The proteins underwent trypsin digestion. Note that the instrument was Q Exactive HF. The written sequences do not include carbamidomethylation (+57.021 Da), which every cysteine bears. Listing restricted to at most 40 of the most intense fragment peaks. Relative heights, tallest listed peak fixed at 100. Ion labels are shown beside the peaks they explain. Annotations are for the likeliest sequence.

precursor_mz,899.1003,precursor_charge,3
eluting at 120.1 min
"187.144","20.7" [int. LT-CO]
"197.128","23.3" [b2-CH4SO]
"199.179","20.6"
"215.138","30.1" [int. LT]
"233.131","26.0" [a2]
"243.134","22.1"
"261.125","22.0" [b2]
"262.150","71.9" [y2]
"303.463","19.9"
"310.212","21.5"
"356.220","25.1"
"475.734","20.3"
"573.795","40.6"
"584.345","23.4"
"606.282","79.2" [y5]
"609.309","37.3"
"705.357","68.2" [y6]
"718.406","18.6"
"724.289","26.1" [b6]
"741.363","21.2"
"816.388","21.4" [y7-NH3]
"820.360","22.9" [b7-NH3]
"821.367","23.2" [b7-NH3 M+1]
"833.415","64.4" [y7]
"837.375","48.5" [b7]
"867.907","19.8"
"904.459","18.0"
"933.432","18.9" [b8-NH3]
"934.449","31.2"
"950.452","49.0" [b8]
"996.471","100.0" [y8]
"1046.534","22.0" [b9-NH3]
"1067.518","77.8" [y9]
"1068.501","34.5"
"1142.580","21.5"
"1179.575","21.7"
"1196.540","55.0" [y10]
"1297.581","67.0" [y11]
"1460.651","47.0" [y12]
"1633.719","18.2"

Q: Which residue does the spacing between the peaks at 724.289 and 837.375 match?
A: The spacing of 113.086 matches leucine or isoleucine (L/I), whose residue mass is 113.084.

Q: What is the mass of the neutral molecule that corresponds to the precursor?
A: The m/z less the proton mass (1.00728), all multiplied by 3, is 2694.279 Da.

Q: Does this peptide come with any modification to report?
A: Yes; oxidation on M1.

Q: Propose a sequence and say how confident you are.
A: M(+15.99)LYDNALLLTAYTEAYQVTQDSR
Probability: 0.99

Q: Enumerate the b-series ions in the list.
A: b2, b6, b7 and b8.

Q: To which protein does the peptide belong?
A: Spermatogenesis-associated protein 20-like TRX domain-containing protein (BATR1942_18470, A0ABM5M3A2), residues 270 to 292.

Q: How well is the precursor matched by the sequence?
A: Using the theoretical m/z of 899.1022, one obtains an error of -2.1 ppm.

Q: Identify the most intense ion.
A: The m/z 996.471 peak is y8, meaning the last 8 residues (YQVTQDSR), charge 1+.